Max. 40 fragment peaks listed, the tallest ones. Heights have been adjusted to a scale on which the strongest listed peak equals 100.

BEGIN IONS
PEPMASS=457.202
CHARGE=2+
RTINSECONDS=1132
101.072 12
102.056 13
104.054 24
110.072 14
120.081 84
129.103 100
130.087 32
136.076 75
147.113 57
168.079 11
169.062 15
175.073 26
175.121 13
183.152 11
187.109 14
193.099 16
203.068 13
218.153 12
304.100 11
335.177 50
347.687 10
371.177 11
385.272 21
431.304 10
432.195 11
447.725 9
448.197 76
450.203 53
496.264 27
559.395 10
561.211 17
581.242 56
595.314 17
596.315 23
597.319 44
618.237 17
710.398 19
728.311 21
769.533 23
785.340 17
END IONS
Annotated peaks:
* 129.103 = y1-H2O
* 120.081 = immonium F
* 448.197 = precursor-H2O(2+)
* 147.113 = y1
* 581.242 = y5
* 450.203 = y4
* 335.177 = y3
* 130.087 = y1-NH3
* 104.054 = immonium M
* 728.311 = y6
* 618.237 = b6-H2O
* 561.211 = b5-H2O
* 785.340 = y7
* 169.062 = b2-NH3
* 101.072 = a1
* 168.079 = b2-H2O
* 432.195 = y4-H2O
Suggested sequence: QGFMDGMK
Match confidence: near certain
Runners-up: none found
Molecular formula: C38H60N10O12S2 | Monoisotopic mass: 912.3834 Da | Bond coverage: 6 of 7 | Observed mass: 912.389 Da | Stretches of unproven order: G6-M7

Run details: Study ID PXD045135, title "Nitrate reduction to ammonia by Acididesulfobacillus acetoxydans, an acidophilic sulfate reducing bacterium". The sample was sourced from Acididesulfobacillus acetoxydans. The sample: strain: DSM 29876; material: cells; medium: anoxic basal medium with glycerol and yeast extract; time: mid-exponential phase; treatment: nitrate as electron acceptor (20 mM nitrate). Peptides were produced with trypsin as the protease. Note that the data were acquired on Orbitrap Exploris 480 with HCD fragmentation.